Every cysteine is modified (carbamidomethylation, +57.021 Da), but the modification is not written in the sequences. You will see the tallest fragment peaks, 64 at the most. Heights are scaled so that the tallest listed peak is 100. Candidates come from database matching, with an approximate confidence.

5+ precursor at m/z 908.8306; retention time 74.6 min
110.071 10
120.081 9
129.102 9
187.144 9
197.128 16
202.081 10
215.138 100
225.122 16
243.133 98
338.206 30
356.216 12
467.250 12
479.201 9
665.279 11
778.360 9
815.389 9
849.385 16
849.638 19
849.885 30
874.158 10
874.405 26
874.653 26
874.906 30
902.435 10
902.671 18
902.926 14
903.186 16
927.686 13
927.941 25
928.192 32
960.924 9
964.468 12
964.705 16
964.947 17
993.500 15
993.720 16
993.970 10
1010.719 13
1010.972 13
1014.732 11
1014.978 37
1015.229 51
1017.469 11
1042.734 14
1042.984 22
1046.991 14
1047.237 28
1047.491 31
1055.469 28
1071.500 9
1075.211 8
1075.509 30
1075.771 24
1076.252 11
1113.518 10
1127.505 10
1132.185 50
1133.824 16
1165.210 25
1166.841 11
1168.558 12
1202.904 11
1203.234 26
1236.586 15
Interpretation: ELLESNFTLVGDDGTNKEATSTGKLNQENEHIYNLWCSGR
Estimated confidence: 90%
Also possible: nothing close
Modifications: only the fixed ones; Molecular formula: C193H299N55O70S; Precursor mass error: -1.8 ppm
What each peak is: {"immonium H": 110.071, "immonium F": 120.081, "a_2": 215.138, "b_2-H2O": 225.122, "b_2": 243.133, "b_3-H2O": 338.206, "b_3": 356.216, "b_4-H2O": 467.250, "y_4": 479.201, "y_5": 665.279, "y_6": 778.360, "b_7-H2O": 815.389, "y_7-H2O": 874.405, "b_19++": 1017.469, "y_8": 1055.469, "y_30+++": 1132.185, "y_31+++": 1165.210, "y_9": 1168.558, "y_32+++": 1202.904, "y_32+++ isotope": 1203.234, "y_33+++": 1236.586}

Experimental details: Sample species: Homo sapiens. Conditions of this sample: extract: whole proteome; method: triplex SILAC (light/medium/heavy), basic reversed-phase fractionation, Q Exactive; silac mix: light lenalidomide 1 uM, medium lenalidomide 10 uM, heavy DMSO; fraction: 11. The protein sample was treated with trypsin for digestion. MS/MS fragmentation: HCD.